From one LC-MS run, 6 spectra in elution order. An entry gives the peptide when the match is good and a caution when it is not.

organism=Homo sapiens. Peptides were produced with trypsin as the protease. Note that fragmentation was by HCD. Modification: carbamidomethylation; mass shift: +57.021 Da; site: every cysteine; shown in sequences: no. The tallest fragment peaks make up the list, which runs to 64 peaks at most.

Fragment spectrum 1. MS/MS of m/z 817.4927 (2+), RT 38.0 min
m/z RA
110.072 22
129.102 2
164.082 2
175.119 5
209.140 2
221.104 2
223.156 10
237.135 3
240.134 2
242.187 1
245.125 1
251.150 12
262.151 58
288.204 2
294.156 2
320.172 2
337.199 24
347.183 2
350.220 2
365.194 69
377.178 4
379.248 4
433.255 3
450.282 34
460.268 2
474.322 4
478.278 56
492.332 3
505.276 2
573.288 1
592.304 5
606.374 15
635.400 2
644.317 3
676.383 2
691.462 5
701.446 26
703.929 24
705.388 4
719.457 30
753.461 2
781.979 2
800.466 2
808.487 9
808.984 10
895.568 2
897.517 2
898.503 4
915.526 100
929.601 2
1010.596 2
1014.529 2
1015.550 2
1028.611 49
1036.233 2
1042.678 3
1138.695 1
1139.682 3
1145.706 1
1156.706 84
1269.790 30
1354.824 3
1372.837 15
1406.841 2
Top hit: AGVHIKLPLLSKDSR [near certain, 99%]
Modifications: none
Theoretical neutral mass: 1632.9675 Da
Matched intensity: 96%
Taxon: Homo sapiens
Peak identities: 175.119 y1 | 262.151 y2 | 377.178 y3 | 505.276 y4 | 592.304 y5 | 705.388 y6 | 915.526 y8 | 1028.611 y9 | 1156.706 y10 | 1269.790 y11 | 635.400 y11++ | 1406.841 y12 | 703.929 y12++ | 753.461 y13++ | 781.979 y14++ | 365.194 b4 | 478.278 b5 | 606.374 b6 | 719.457 b7 | 929.601 b9 | 1042.678 b10 | 1372.837 b13 | 245.125 y2-NH3 | 800.466 y7-H2O | 897.517 y8-H2O | 898.503 y8-NH3 | 1010.596 y9-H2O | 1138.695 y10-H2O | 1139.682 y10-NH3 | 347.183 b4-H2O | 460.268 b5-H2O | 701.446 b7-H2O | 1354.824 b13-H2O | 337.199 a4 | 450.282 a5 | 691.462 a7 | 808.487 prec-H2O++ | 808.984 prec-NH3++ | 209.140 int. VH-CO | 223.156 int. HI-CO | 237.135 int. VH | 242.187 int. IK | 251.150 int. HI | 294.156 int. GVH | 350.220 int. VHI | 379.248 int. HIK | 492.332 int. HIKL | 110.072 immonium H

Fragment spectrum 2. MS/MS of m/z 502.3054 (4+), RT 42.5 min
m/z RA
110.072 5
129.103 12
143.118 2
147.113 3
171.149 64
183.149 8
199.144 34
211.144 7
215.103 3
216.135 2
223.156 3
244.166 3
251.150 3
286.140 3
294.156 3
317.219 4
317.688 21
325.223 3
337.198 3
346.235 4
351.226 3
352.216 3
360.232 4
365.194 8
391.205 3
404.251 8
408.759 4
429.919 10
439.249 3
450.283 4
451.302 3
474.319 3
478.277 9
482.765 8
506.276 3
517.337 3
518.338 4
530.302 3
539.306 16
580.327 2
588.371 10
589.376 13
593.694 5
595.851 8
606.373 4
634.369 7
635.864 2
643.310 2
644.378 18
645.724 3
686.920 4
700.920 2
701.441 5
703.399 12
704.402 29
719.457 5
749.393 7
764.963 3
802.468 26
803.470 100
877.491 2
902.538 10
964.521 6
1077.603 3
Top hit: AGVHIKLPLLSKDSRFPK [near certain, 99%]
Modifications: none
Theoretical neutral mass: 2005.1837 Da
Matched intensity: 35%
Taxon: Homo sapiens
Peak identities: 147.113 y1 | 244.166 y2 | 634.369 y5 | 317.688 y5++ | 749.393 y6 | 877.491 y7 | 439.249 y7++ | 964.521 y8 | 482.765 y8++ | 1077.603 y9 | 539.306 y9++ | 595.851 y10++ | 644.378 y11++ | 429.919 y11+++ | 700.920 y12++ | 764.963 y13++ | 593.694 y15+++ | 645.724 y17+++ | 365.194 b4 | 478.277 b5 | 606.373 b6 | 719.457 b7 | 360.232 b7++ | 408.759 b8++ | 686.920 b13++ | 129.103 y1-H2O | 635.864 y11-NH3++ | 701.441 b7-H2O | 351.226 b7-H2O++ | 337.198 a4 | 450.283 a5 | 294.156 int. GVH | 110.072 immonium H

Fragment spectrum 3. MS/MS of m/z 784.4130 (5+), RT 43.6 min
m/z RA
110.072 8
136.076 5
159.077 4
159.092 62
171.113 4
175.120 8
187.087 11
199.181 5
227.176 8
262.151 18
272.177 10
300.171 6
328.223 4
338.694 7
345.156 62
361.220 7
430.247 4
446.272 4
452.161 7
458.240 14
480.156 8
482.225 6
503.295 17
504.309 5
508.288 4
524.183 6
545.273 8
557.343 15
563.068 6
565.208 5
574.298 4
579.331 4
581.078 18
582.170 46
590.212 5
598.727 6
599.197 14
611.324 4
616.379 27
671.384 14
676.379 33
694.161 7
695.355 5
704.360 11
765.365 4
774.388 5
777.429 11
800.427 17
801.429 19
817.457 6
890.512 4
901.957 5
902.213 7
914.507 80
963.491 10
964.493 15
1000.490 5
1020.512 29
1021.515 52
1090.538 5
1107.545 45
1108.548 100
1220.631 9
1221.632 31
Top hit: RATISNPITGDLETVHYRISKSAWLSGYENPVVSR picked at isotope +1 [likely, 70%] / RATISN[+0.9840]PITGDLETVHYRISKSAWLSGYENPVVSR [long shot, 20%] / something unlisted [long shot, 10%]
Taxon: Homo sapiens
Peak identities (best match): 175.120 y1 | 262.151 y2 | 361.220 y3 | 557.343 y5 | 671.384 y6 | 800.427 y7 | 963.491 y8 | 1020.512 y9 | 1107.545 y10 | 1220.631 y11 | 545.273 y10-H2O++ | 345.156 int. SAW | 458.240 int. SAWL | 110.072 immonium H | 136.076 immonium Y | 159.092 immonium W | 801.429 y7 13C | 964.493 y8 13C | 1021.515 y9 13C | 1108.548 y10 13C | 1221.632 y11 13C

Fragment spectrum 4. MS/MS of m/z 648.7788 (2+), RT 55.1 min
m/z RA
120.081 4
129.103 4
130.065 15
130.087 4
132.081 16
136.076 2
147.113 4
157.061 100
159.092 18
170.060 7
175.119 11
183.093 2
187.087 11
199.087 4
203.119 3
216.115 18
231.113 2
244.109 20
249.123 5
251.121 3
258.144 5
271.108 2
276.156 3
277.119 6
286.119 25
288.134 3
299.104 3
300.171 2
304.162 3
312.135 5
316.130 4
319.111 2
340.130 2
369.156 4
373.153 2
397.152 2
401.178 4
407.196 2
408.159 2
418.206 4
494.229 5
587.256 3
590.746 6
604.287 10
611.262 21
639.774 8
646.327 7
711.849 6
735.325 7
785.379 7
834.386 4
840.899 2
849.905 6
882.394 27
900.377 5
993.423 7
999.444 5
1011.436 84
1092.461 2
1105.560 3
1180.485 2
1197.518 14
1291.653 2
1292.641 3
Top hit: [+42.0106]-GWEFMWNER [near certain, 99%]
Modifications: acetylation on the N-terminus
Theoretical neutral mass: 1295.5393 Da
Matched intensity: 45%
Peak identities: 175.119 y1 | 304.162 y2 | 418.206 y3 | 604.287 y4 | 735.325 y5 | 882.394 y6 | 1011.436 y7 | 1197.518 y8 | 286.119 b2 | 401.178 y3-NH3 | 587.256 y4-NH3 | 993.423 y7-H2O | 1180.485 y8-NH3 | 590.746 y8-NH3++ | 397.152 b3-H2O | 639.774 prec-H2O++ | 249.123 int. EF-CO | 277.119 int. EF | 288.134 int. WE-CO | 316.130 int. WE | 408.159 int. EFM | 120.081 immonium F | 159.092 immonium W

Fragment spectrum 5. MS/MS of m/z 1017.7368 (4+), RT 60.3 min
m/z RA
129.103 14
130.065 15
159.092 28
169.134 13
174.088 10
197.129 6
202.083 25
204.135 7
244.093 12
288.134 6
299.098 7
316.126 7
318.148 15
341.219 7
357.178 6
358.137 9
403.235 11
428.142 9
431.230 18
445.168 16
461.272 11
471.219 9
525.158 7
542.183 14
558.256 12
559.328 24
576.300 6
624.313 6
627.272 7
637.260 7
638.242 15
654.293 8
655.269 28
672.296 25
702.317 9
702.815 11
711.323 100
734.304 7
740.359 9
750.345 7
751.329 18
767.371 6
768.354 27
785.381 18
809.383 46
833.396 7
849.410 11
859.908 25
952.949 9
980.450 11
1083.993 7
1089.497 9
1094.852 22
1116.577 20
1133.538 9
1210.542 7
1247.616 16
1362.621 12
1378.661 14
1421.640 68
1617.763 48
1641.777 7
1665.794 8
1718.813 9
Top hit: NSNENLLPGYLKPETMVMMWTPVPNTEMSWDKEGK picked at isotope +1 [very likely, 90%]
Modifications: none
Theoretical neutral mass: 4065.8985 Da
Matched intensity: 78%
Taxon: Homo sapiens
Peak identities: 204.135 y2 | 461.272 y4 | 576.300 y5 | 849.410 y7 | 980.450 y8 | 1210.542 y10 | 1421.640 y12 | 711.323 y12++ | 1617.763 y14 | 809.383 y14++ | 1718.813 y15 | 859.908 y15++ | 952.949 y16++ | 1083.993 y18++ | 1362.621 y23++ | 1641.777 y28++ | 1094.852 y28+++ | 202.083 b2 | 316.126 b3 | 445.168 b4 | 672.296 b6 | 785.381 b7 | 129.103 y1-H2O | 702.317 y12-H2O++ | 702.815 y12-NH3++ | 299.098 b3-NH3 | 428.142 b4-NH3 | 542.183 b5-NH3 | 655.269 b6-NH3 | 767.371 b7-H2O | 768.354 b7-NH3 | 174.088 a2 | 288.134 a3 | 169.134 int. PV-CO | 197.129 int. PV | 244.093 int. NE | 341.219 int. NLL | 357.178 int. ENL | 358.137 int. NEN | 431.230 int. LPGY | 471.219 int. NENL | 558.256 int. PETMV | 559.328 int. PGYLK | 159.092 immonium W

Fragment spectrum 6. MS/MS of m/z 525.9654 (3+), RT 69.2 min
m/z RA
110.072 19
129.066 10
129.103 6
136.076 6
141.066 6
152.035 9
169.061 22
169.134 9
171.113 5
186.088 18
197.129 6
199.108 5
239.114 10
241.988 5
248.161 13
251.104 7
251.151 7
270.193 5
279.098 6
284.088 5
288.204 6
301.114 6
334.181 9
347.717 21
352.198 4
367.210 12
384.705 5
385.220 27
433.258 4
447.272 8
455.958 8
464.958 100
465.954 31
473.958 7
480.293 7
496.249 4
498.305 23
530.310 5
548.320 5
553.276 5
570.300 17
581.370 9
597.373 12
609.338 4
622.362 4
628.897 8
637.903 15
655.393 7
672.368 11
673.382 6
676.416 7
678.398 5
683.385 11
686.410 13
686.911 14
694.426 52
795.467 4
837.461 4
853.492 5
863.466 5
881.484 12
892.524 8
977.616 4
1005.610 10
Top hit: GQDIRIPTPVIHTK picked at isotope +1 [very likely, 90%]
Modifications: none
Theoretical neutral mass: 1573.8940 Da
Matched intensity: 61%
Taxon: Homo sapiens
Peak identities: 248.161 y2 | 385.220 y3 | 498.305 y4 | 597.373 y5 | 694.426 y6 | 347.717 y6++ | 795.467 y7 | 892.524 y8 | 1005.610 y9 | 637.903 y11++ | 186.088 b2 | 301.114 b3 | 570.300 b5 | 683.385 b6 | 881.484 b8 | 129.103 y1-H2O | 367.210 y3-H2O | 480.293 y4-H2O | 676.416 y6-H2O | 628.897 y11-H2O++ | 686.410 y12-H2O++ | 169.061 b2-NH3 | 284.088 b3-NH3 | 553.276 b5-NH3 | 655.393 a6 | 853.492 a8 | 169.134 int. PV-CO | 171.113 int. PT-CO | 197.129 int. PV | 199.108 int. PT | 239.114 int. HT | 251.151 int. IH | 270.193 int. IR | 352.198 int. IHT | 447.272 int. PVIH | 548.320 int. PVIHT | 110.072 immonium H | 686.911 y12-H2O++ 13C